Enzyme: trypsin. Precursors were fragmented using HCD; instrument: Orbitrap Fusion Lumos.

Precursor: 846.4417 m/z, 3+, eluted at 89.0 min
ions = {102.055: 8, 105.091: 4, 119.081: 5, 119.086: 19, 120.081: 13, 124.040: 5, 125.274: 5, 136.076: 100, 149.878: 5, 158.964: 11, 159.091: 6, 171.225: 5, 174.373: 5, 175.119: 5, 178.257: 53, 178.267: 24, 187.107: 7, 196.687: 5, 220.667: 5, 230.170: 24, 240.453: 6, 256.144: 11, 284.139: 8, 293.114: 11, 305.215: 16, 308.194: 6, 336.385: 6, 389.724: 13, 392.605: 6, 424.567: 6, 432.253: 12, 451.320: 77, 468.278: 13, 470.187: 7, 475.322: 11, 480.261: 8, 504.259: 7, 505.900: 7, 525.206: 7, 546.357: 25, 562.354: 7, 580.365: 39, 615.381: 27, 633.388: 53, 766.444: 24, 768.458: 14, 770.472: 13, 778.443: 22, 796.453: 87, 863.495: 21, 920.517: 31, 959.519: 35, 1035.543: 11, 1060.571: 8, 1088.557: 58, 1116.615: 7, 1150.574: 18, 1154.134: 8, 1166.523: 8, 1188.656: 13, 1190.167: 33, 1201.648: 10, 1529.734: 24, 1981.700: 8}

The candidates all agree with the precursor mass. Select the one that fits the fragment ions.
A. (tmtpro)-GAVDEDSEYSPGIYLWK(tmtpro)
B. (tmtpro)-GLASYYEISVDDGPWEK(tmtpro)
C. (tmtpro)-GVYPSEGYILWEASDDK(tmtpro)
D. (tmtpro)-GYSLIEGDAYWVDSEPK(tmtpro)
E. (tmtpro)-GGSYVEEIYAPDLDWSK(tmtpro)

Pick B, (tmtpro)-GLASYYEISVDDGPWEK(tmtpro).

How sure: high
Annotation: 136.076 Imm-Y | 796.453 b5 | 451.320 y1 | 1088.557 b7 | 633.388 b4 | 580.365 y2 | 959.519 b6 | 920.517 y5 | 615.381 b4-H2O | 546.357 b3 | 766.444 y3 | 778.443 b5-H2O | 863.495 y4 | 1150.574 y7 | 305.215 whole tag | 768.458 a5 | 432.253 y4²⁺ | 293.114 internal YE | 475.322 b2 | 256.144 internal PW-CO | 1035.543 y6 | 1201.648 b8 | 284.139 internal PW | 1060.571 a7 | 102.055 Imm-E | 187.107 internal SV | 562.354 y2-H2O | 159.091 Imm-W